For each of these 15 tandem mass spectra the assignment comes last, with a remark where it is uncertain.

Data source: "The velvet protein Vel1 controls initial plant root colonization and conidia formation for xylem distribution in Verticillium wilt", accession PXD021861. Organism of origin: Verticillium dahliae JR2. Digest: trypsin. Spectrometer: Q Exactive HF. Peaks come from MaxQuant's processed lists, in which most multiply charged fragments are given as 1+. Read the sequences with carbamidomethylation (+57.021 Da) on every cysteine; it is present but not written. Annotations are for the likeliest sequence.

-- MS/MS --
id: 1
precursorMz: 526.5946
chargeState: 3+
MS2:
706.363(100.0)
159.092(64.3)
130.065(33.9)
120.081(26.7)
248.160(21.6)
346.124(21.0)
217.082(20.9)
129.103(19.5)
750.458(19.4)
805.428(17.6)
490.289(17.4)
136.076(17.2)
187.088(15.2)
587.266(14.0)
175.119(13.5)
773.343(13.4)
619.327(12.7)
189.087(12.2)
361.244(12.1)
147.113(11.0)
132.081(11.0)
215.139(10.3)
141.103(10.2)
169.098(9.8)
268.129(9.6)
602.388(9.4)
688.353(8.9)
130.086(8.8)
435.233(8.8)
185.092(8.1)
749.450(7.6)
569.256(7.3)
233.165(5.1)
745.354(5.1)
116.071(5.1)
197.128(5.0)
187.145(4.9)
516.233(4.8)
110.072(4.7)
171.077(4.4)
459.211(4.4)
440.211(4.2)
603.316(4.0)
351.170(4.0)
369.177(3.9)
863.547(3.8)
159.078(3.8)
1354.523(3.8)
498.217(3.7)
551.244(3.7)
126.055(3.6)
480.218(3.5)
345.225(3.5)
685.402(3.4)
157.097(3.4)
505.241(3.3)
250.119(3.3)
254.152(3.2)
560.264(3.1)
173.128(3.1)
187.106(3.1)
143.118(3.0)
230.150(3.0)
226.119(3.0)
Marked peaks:
116.071 y2-NH3++
129.103 y1-H2O+
130.086 y1-NH3+
141.103 a2+
147.113 y1+
157.097 int. PS-CO
159.092 imm W
169.098 b2+
171.077 int. ST-H2O
185.092 int. PS
187.106 int. VS
187.145 int. LT-CO
189.087 int. ST
197.128 int. LT-H2O
215.139 int. LT
217.082 int. SE
230.150 y2-H2O+
248.160 y2+
346.124 int. SEE
361.244 y3+
440.211 b5-H2O+
459.211 int. SEEL
490.289 y4+
516.233 int. PSTTE
569.256 b6-H2O+
587.266 b6+
619.327 y5+
688.353 y6-H2O+
706.363 y6+
745.354 y13-NH3++
773.343 b7+
805.428 y7+
Hits:
* APSTTEWVSEELTK: 99%
Monoisotopic mass: 1576.7621 Da
Precursor mass error: -0.1 ppm
Cleavages seen: 9 of 13
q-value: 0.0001
Stretches of unproven order: A1-P2, S3-E6

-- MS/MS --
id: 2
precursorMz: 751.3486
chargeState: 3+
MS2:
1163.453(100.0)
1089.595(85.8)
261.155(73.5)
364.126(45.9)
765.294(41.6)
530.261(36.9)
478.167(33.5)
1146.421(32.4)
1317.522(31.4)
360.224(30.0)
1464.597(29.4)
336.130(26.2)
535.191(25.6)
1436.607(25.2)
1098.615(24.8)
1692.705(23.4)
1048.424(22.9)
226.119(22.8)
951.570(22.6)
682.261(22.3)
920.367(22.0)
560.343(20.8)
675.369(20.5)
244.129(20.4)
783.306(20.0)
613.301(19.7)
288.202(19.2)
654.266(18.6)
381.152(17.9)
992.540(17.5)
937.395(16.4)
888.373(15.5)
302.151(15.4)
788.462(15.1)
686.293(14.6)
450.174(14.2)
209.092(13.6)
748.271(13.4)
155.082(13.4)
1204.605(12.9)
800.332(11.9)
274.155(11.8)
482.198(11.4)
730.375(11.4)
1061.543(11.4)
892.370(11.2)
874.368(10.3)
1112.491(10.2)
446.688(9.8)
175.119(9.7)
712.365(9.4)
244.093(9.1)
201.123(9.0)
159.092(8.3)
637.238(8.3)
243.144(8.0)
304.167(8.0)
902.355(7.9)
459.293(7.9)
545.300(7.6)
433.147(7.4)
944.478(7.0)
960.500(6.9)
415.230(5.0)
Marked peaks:
155.082 int. PG
201.123 int. TV
243.144 y2-H2O+
244.093 int. QD
244.129 y2-NH3+
261.155 y2+
302.151 int. PGF
336.130 a3+
360.224 y3+
364.126 b3+
381.152 int. HQD
450.174 a4+
459.293 y4+
478.167 b4+
482.198 int. THQD
530.261 int. PGFLD
535.191 b5+
545.300 y10++
560.343 y5+
654.266 a6+
675.369 y6+
682.261 b6+
765.294 b7-H2O+
783.306 b7+
788.462 y7+
888.373 b16-H2O++
892.370 a8+
902.355 b8-H2O+
920.367 b8+
992.540 y9+
1048.424 b9+
1089.595 y10+
1146.421 b10-NH3+
1163.453 b10+
1317.522 b12+
1436.607 a13+
1464.597 b13+
1692.705 b15+
Hits:
* [Gln->pyro-Glu]-QDHNGFTHQDPGFLDTVVNK: 99%
Monoisotopic mass: 2251.0294 Da
Precursor mass error: -2.4 ppm
Cleavages seen: 16 of 19
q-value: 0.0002
Protein: Phosphoketolase (BJF96_g5862, A0A2J8DGH6)
Species: Verticillium dahliae
Stretches of unproven order: Q1-H3, N19-K20

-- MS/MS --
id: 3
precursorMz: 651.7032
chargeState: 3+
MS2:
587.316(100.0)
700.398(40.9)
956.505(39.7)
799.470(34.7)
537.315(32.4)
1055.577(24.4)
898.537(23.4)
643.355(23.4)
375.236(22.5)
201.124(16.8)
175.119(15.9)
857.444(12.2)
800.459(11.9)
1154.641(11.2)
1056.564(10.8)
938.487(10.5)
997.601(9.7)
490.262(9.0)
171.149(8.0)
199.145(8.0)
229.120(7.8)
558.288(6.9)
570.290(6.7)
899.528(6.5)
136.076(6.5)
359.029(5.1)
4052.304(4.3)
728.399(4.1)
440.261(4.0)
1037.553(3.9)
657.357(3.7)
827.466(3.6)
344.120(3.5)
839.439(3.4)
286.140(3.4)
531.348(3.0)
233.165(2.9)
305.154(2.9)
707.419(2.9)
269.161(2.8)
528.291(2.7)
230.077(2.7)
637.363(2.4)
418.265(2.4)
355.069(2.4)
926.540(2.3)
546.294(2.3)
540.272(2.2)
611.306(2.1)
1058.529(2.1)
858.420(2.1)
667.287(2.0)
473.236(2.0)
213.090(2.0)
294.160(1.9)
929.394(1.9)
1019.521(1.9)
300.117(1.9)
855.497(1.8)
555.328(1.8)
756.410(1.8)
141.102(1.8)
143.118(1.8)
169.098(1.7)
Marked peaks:
171.149 int. VV-CO
175.119 y1+
199.145 int. VV
201.124 a2+
229.120 b2+
286.140 b3+
294.160 y5++
300.117 int. PDS
375.236 y3+
473.236 y4-NH3+
490.262 y4+
528.291 b11++
570.290 y5-NH3+
587.316 y5+
700.398 y6+
799.470 y7+
839.439 b9-H2O+
857.444 b9+
898.537 y8+
938.487 b10-H2O+
956.505 b10+
997.601 y9+
1037.553 b11-H2O+
1055.577 b11+
1154.641 b12+
Hits:
* DLGLGKGDTVVVVLPDSIR: 99%
Monoisotopic mass: 1952.0942 Da
Precursor mass error: -3.3 ppm
Cleavages seen: 11 of 18
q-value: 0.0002
Protein: Cystathionine beta-synthase (BJF96_g3235, A0A444RSI8)
Species: Verticillium dahliae
Stretches of unproven order: D1-L2, L4-T9, S17-I18

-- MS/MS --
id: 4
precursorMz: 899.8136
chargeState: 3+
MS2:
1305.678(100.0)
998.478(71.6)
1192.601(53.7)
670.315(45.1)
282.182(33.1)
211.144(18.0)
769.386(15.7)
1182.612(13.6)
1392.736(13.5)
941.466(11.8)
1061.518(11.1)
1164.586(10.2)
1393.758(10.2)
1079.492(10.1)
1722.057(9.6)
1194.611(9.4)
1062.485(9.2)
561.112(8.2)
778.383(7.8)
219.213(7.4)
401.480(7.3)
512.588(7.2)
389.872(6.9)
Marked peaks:
211.144 int. LP
282.182 int. PIA
670.315 y6+
769.386 y7+
941.466 y9+
998.478 y10+
1061.518 b10-H2O+
1062.485 b10-NH3+
1164.586 y12-H2O+
1182.612 y12+
1192.601 b11+
1305.678 b12+
1392.736 y14+
Hits:
* [Gln->pyro-Glu]-QVFDHPATSILLPIALGTAVGYTSSR: 90%
Monoisotopic mass: 2696.4174 Da
Precursor mass error: +0.6 ppm
Cleavages seen: 7 of 25
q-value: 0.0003
Stretches of unproven order: Q1-L11, P13-I14, A15-L16, T18-A19, G21-R26

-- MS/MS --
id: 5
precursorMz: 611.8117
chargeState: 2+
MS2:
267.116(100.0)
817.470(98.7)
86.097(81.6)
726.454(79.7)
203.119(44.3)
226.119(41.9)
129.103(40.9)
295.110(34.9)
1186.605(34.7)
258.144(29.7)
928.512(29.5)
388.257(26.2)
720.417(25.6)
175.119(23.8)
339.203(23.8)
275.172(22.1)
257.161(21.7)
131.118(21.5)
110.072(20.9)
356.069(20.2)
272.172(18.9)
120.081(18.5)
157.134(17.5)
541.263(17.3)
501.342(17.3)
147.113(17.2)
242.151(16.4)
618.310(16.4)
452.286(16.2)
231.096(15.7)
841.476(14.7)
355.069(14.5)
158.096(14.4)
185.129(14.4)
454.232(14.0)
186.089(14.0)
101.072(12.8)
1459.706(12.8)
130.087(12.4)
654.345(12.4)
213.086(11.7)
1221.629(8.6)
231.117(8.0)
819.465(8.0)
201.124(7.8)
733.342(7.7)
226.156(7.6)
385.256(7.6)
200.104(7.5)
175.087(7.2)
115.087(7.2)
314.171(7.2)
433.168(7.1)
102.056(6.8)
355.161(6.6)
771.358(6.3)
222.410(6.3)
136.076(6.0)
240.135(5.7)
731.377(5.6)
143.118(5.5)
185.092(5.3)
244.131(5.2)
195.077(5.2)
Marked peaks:
86.097 imm L/I
101.072 imm Q
120.081 imm F
129.103 y1-H2O+
130.087 y1-NH3+
147.113 y1+
257.161 y2-H2O+
258.144 y2-NH3+
267.116 a2+
275.172 y2+
295.110 b2+
339.203 int. PQL
388.257 y3+
452.286 int. PQLI
454.232 int. DPQL
501.342 y4+
726.454 y6+
841.476 y7+
928.512 y8+
Hits:
* M[Oxidation]FSDPQLIQK: 99%
Monoisotopic mass: 1221.6064 Da
Precursor mass error: +2.0 ppm
Cleavages seen: 7 of 9
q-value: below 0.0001
Protein: STI1 domain-containing protein (BJF96_g9530, A0A2J8DBF0)
Species: Verticillium dahliae
Stretches of unproven order: M1-F2, P5-Q6

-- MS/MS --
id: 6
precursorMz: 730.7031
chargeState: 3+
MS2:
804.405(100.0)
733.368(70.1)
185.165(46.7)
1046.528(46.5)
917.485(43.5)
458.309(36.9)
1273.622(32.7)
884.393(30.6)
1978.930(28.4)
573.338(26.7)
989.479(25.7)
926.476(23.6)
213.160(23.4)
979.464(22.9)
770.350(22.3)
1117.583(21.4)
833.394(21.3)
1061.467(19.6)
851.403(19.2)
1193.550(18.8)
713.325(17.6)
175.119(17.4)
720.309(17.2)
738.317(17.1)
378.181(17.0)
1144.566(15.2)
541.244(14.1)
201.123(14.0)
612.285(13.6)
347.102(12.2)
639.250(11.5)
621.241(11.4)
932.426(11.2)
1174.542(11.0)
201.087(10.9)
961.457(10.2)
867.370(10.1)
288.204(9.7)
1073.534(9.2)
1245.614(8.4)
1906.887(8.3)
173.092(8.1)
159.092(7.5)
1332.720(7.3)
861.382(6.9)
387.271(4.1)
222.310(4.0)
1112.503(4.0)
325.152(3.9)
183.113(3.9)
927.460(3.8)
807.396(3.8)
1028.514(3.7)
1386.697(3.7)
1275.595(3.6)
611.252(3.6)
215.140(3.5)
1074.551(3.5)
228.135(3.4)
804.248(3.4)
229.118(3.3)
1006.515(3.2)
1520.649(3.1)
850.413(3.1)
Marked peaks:
173.092 int. AE-CO
175.119 y1+
185.165 a2+
201.087 int. AE
213.160 b2+
288.204 y2+
347.102 int. ACD
387.271 y3+
458.309 y4+
573.338 y5+
733.368 y6+
804.405 y7+
917.485 y8+
926.476 b8+
989.479 y17++
1028.514 y9-H2O+
1046.528 y9+
1073.534 b9+
1117.583 y10+
1144.566 b10+
1273.622 b11+
1386.697 b12+
1906.887 y16+
Hits:
* VLAQDRDQFAELACDAVLR: 99%
Monoisotopic mass: 2189.0899 Da
Precursor mass error: -1.1 ppm
Cleavages seen: 13 of 18
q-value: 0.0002
Protein: CCT-beta (BJF96_g10268, A0A2J8BNP5)
Species: Verticillium dahliae
Stretches of unproven order: V1-L2, Q4-Q8

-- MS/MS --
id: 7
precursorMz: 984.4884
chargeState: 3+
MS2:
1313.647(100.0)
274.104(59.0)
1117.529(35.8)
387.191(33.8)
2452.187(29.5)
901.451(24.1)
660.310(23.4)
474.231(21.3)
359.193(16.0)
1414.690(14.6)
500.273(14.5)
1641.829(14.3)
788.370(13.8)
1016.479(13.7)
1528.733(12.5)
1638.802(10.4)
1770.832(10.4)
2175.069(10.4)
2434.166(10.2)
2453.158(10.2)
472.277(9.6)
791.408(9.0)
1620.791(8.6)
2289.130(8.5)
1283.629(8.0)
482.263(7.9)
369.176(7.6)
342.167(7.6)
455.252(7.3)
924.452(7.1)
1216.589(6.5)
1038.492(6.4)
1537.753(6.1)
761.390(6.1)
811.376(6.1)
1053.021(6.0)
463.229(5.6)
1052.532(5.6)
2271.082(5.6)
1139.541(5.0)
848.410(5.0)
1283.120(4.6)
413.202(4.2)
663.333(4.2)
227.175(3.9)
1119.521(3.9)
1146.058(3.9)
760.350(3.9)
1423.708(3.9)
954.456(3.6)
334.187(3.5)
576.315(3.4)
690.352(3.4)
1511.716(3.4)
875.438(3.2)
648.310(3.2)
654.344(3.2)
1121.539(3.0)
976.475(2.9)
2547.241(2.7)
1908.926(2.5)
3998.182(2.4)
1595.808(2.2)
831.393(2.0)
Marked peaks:
227.175 int. LL
274.104 b3+
334.187 int. PVH
359.193 a4+
369.176 b4-H2O+
387.191 b4+
413.202 int. PVTD
463.229 int. PVHE
472.277 a5+
474.231 y4+
482.263 b5-H2O+
500.273 b5+
576.315 int. PVHEL
648.310 y11-H2O++
654.344 int. PVTDLQ
660.310 y5+
663.333 b6+
690.352 int. PVHELN
760.350 b7-NH3+
788.370 y6+
831.393 b8-NH3+
848.410 b8+
901.451 y7+
954.456 y16++
1016.479 y8+
1052.532 y18++
1117.529 y9+
1216.589 y10+
1283.120 b23++
1283.629 b23++ iso1
1313.647 y11+
1414.690 y12+
1423.708 b13+
1511.716 y13-NH3+
1528.733 y13+
1537.753 b14+
1620.791 b15-H2O+
1638.802 b15+
1641.829 y14+
1770.832 y15+
2175.069 y19+
2271.082 y20-H2O+
2289.130 y20+
2434.166 y21-H2O+
2452.187 y21+
2547.241 b23-H2O+
Hits:
* TGDLLYNAPVHELNTPVTDLQWSPDR: 99%
Monoisotopic mass: 2950.4461 Da
Precursor mass error: -0.9 ppm
Cleavages seen: 20 of 25
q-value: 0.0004
Protein: Eukaryotic translation initiation factor 3 subunit I (TIF34, A0A2J8CEY5)
Species: Verticillium dahliae
Stretches of unproven order: T1-D3, P9-V10, P24-R26

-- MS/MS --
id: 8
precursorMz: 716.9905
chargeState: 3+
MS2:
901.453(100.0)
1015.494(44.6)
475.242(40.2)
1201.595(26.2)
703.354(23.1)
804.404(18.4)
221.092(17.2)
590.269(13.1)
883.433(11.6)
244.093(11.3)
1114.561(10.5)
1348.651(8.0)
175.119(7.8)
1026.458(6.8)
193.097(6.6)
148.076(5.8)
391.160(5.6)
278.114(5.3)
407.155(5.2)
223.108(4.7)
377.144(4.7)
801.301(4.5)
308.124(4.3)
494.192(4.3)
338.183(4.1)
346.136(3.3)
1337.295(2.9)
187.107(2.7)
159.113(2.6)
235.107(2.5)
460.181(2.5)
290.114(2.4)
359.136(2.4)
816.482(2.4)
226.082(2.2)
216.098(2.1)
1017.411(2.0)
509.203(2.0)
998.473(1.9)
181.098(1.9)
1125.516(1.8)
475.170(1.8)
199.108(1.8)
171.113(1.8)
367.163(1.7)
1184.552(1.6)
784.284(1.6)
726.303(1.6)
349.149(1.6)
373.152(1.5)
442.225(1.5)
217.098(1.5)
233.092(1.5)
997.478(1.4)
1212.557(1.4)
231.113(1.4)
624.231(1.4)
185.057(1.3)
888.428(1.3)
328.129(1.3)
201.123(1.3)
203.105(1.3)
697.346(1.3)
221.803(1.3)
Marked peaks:
159.113 int. SV-CO
171.113 int. PT-CO
175.119 y1+
181.098 int. PT-H2O
187.107 int. SV
193.097 a2+
199.108 int. PT
216.098 int. NE-CO
217.098 int. FS-H2O
221.092 b2+
226.082 int. NE-H2O
235.107 int. FS
244.093 int. NE
278.114 int. YN
290.114 b3-H2O+
308.124 b3+
338.183 y2+
373.152 int. NEF-H2O
377.144 b4-H2O+
391.160 int. NEF
407.155 int. YNE
442.225 y7-H2O++
475.242 y3+
494.192 int. SYNE
590.269 y4+
703.354 y5+
784.284 b7-NH3+
801.301 b7+
804.404 y6+
901.453 y7+
997.478 y8-H2O+
998.473 y8-NH3+
1015.494 y8+
1114.561 y9+
1201.595 y10+
Hits:
* YGSSYNEFSVNPTLDHYR: 99%
Monoisotopic mass: 2147.9548 Da
Precursor mass error: -2.4 ppm
Cleavages seen: 13 of 17
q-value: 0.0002
Protein: DUF2433 domain-containing protein (BJF96_g2724, A0AA44WQA3)
Species: Verticillium dahliae
Stretches of unproven order: Y1-G2, S4-E7

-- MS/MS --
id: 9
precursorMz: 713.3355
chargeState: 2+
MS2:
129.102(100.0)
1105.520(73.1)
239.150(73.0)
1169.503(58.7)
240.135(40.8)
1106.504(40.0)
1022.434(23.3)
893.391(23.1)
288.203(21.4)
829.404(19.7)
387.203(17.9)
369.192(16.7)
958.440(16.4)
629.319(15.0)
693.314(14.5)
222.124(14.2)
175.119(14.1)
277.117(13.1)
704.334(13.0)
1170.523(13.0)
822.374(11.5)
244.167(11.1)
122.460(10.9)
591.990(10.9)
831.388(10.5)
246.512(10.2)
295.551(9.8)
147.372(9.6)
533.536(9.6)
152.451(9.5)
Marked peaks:
175.119 y1+
239.150 b2-H2O+
240.135 b2-NH3+
277.117 int. FE
288.203 y2+
387.203 b3-NH3+
629.319 y5-CH4SO+
693.314 y5+
704.334 parent-H2O++
822.374 y6+
893.391 y7+
958.440 y8-CH4SO+
1022.434 y8+
1169.503 y9+
Hits:
* QKFEAEM[Oxidation]EEIR: 99%
Monoisotopic mass: 1424.6606 Da
Precursor mass error: -2.9 ppm
Cleavages seen: 7 of 10
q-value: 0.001
Protein: Ketol-acid reductoisomerase, mitochondrial (BJF96_g7234, A0A2J8BXJ1)
Species: Verticillium dahliae
Stretches of unproven order: Q1-K2, M7-E9

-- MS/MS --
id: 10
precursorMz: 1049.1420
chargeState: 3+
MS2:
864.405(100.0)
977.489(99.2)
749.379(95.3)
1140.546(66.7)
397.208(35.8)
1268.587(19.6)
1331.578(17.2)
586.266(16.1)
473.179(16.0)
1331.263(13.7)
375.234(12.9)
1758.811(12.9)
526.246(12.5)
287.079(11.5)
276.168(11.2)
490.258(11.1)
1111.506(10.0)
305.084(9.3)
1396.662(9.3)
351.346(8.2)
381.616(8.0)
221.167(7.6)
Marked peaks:
276.168 y2+
287.079 b3-H2O+
375.234 y3+
397.208 int. PAID
473.179 b5+
490.258 y4+
586.266 b6+
749.379 y7+
864.405 y8+
977.489 y9+
1111.506 b11+
1140.546 y10+
1268.587 y11+
1396.662 y13+
Hits:
* GSCPAIDPEAIYLCDSGAQYLDGTTDVTR: 90%
Monoisotopic mass: 3144.4016 Da
Precursor mass error: +0.8 ppm
Cleavages seen: 12 of 28
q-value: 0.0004
Stretches of unproven order: G1-A5, D7-I11, Y12-S16, G17-A18, G23-T25, T28-R29

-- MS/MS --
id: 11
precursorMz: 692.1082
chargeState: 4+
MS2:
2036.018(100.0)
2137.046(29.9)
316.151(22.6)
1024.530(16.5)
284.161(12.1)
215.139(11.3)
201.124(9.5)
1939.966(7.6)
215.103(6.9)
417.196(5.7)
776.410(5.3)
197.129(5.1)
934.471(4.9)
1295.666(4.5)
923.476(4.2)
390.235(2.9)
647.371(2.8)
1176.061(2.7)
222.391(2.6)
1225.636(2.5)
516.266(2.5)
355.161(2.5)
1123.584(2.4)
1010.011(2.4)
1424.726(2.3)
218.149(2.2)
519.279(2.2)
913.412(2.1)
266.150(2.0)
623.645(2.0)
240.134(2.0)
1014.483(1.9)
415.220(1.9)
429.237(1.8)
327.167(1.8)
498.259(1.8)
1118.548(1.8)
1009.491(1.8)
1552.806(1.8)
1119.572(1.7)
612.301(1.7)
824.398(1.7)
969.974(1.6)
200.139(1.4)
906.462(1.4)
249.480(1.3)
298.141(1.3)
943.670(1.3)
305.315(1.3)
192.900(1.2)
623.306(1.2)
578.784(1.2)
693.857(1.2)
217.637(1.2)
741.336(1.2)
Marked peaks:
197.129 b2-H2O+
200.139 y2-H2O+
201.124 y2-NH3+
215.103 int. DV
215.139 b2+
218.149 y2+
284.161 b3-H2O+
298.141 int. SLD-H2O
316.151 int. SLD
327.167 int. TPAG
355.161 int. PAGE
390.235 y4+
415.220 int. SLDV
417.196 int. TSLD
519.279 y5+
623.306 y17+++
623.645 y17+++ iso1
647.371 y6+
776.410 y7+
906.462 y8-NH3+
923.476 y8+
934.471 y17++
969.974 y18++
1009.491 y19-H2O++
1010.011 y19-NH3++
1024.530 y9+
1123.584 y10+
1295.666 y12+
1424.726 y13+
1552.806 y14+
2036.018 y19+
2137.046 y20+
Hits:
* ITSLDVTPAGEEKEATVTFEKETAAK: 99%
Monoisotopic mass: 2764.4018 Da
Precursor mass error: +0.7 ppm
Cleavages seen: 16 of 25
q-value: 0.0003
Protein: RRM domain-containing protein (BJF96_g6630, A0A2J8E3J2)
Species: Verticillium dahliae
Stretches of unproven order: I1-T2, S3-V6, G10-E12, A15-T16, T23-A24, A25-K26

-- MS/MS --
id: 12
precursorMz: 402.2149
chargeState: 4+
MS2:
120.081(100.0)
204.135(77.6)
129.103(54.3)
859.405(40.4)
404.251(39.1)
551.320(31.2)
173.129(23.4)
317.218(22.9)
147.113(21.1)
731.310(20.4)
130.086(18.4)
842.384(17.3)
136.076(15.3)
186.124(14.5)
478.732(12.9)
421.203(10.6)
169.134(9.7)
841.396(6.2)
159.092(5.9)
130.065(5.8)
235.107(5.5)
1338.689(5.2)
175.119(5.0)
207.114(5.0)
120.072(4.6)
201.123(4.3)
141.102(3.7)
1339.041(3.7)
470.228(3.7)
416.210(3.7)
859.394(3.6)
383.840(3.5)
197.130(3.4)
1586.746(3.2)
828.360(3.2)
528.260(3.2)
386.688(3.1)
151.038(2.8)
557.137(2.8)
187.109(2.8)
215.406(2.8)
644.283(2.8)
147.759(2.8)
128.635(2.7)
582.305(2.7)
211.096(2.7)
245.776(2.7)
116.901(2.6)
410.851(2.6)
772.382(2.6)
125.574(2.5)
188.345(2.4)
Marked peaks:
120.081 imm F
129.103 y1-H2O+
130.086 y1-NH3+
147.113 y1+
159.092 imm W
169.134 int. PV-CO
173.129 int. SI-CO
186.124 b2+
187.109 y2-NH3+
197.130 int. PV
201.123 int. SI
204.135 y2+
207.114 int. FS-CO
235.107 int. FS
317.218 y3+
386.688 b6++
404.251 y4+
421.203 b7-H2O++
470.228 b8-NH3++
478.732 b8++
528.260 b9++
551.320 y5+
772.382 b6+
841.396 b7-H2O+
842.384 b7-NH3+
859.405 b7+
Hits:
* KGDRWESPVFSIGK: 99%
Monoisotopic mass: 1604.8311 Da
Precursor mass error: -0.4 ppm
Cleavages seen: 9 of 13
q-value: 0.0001
Protein: Uncharacterized protein (BJF96_g1840, A0A2J8DXG3)
Species: Verticillium dahliae
Stretches of unproven order: K1-G2, D3-E6

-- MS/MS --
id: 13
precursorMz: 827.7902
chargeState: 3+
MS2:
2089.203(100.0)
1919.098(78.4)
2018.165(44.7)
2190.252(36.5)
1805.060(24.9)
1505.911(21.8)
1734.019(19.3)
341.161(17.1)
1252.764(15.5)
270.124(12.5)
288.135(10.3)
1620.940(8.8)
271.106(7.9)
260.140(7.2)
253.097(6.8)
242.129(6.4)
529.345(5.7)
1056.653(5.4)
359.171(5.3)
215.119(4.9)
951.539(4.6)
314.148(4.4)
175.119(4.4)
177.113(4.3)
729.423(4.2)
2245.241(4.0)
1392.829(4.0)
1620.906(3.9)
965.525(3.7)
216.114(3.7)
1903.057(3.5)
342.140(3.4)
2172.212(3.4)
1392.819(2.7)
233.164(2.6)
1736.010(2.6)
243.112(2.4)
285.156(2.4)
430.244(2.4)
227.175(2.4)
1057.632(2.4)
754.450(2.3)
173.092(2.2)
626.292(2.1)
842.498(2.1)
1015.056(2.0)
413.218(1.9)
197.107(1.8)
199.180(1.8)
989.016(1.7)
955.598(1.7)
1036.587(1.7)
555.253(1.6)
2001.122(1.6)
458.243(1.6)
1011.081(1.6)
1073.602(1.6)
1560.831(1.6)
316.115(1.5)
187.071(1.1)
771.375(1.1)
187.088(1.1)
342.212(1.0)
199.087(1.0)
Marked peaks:
175.119 y1+
342.212 y3-NH3+
529.345 y5+
729.423 y7+
Hits:
* AAALIDGALERSGVYHKAEAVIAR: 60%

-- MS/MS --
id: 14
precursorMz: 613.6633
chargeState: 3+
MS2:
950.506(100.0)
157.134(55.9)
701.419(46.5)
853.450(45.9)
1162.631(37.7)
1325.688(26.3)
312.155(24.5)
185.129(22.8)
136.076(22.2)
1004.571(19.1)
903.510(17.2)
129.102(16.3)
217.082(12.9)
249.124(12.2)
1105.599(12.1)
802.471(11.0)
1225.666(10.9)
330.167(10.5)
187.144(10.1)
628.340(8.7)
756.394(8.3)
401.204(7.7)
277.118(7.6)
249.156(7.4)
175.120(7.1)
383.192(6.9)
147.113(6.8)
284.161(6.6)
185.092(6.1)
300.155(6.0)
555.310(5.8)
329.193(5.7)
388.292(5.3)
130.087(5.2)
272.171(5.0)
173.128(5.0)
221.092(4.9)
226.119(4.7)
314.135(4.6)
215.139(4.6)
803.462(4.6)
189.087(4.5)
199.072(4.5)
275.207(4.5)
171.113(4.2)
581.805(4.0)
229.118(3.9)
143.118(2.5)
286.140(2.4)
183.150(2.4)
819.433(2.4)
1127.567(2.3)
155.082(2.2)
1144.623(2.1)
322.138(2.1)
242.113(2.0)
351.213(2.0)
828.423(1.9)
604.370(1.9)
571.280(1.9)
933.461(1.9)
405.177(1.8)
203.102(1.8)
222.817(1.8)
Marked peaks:
129.102 y1-H2O+
130.087 y1-NH3+
136.076 imm Y
147.113 y1+
157.134 a2+
185.092 int. PS
185.129 b2+
187.144 int. TI-CO
189.087 int. DT-CO
199.072 int. DT-H2O
203.102 int. TT
215.139 int. TI
217.082 int. DT
221.092 int. YG
229.118 int. LD
275.207 y2+
286.140 int. TPS
300.155 b3+
312.155 int. LDT-H2O
314.135 int. PSE
322.138 int. YGT
330.167 int. LDT
351.213 y6++
383.192 b4-H2O+
388.292 y3+
401.204 b4+
555.310 int. PSELK
604.370 y5+
701.419 y6+
802.471 y7+
903.510 y8+
1004.571 y9+
1105.599 y10+
1144.623 y11-H2O+
1162.631 y11+
1325.688 y12+
Hits:
* ALDTIYGTTTTPSELKK: 99%
Monoisotopic mass: 1837.9673 Da
Precursor mass error: +0.4 ppm
Cleavages seen: 14 of 16
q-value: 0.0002
Stretches of unproven order: A1-L2, S13-E14

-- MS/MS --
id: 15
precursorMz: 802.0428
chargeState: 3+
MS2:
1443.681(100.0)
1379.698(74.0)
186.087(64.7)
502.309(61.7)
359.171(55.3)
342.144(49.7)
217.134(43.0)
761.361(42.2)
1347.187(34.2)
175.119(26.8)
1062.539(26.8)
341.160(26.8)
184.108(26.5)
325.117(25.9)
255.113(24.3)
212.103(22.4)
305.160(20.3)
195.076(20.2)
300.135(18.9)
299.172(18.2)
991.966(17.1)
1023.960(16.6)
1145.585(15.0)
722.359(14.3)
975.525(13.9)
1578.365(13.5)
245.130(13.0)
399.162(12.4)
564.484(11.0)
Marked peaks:
175.119 y1+
184.108 a2+
186.087 int. NA
195.076 b2-NH3+
212.103 b2+
217.134 int. PF-CO
245.130 int. PF
341.160 b3-H2O+
342.144 b3-NH3+
359.171 b3+
399.162 b4-NH3+
502.309 y4+
722.359 y13++
975.525 y9+
1062.539 y10+
1145.585 y11-CH4SO+
1379.698 y13-CH4SO+
1443.681 y13+
Hits:
* NPFGGGNAM[Oxidation]VPHM[Oxidation]SGTSLDAQKR: 90%
Monoisotopic mass: 2403.1060 Da
Precursor mass error: +0.3 ppm
Cleavages seen: 7 of 22
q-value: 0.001
Stretches of unproven order: N1-P2, G4-V10, P11-M13, G15-D19, A20-K22